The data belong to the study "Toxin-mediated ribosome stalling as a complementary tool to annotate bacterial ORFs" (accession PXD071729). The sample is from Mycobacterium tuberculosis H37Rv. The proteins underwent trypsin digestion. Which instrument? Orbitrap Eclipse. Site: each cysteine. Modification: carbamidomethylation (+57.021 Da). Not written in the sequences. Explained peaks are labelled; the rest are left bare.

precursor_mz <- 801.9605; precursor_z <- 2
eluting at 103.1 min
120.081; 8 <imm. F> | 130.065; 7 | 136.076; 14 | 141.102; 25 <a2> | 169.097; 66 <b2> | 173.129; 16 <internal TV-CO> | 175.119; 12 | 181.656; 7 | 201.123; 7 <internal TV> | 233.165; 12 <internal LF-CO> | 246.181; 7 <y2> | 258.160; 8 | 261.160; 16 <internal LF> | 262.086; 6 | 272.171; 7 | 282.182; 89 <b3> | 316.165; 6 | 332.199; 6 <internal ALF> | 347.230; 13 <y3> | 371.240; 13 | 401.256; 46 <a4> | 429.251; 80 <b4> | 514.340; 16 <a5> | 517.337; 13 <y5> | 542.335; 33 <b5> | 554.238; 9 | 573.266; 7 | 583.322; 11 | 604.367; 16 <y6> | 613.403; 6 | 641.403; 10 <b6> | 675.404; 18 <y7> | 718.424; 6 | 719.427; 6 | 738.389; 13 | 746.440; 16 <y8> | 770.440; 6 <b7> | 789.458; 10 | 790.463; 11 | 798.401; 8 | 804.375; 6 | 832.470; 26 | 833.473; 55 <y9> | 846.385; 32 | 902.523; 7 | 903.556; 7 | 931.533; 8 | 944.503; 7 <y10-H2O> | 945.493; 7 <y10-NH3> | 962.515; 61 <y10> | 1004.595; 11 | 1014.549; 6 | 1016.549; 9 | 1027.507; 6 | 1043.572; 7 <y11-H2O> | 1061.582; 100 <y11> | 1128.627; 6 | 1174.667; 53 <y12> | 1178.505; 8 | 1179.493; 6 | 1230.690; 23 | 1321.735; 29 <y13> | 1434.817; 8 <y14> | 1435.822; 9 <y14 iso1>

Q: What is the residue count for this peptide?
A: Number of residues: 16.

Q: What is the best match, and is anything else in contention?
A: PALFIVESAASGLTVK
Confidence: almost certain

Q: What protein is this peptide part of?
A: Probable acyl-CoA dehydrogenase FadE24 (fadE24, P95187), residues 282 to 297.

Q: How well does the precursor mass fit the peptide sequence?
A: Error +2.2 ppm vs. calculated m/z 801.9587.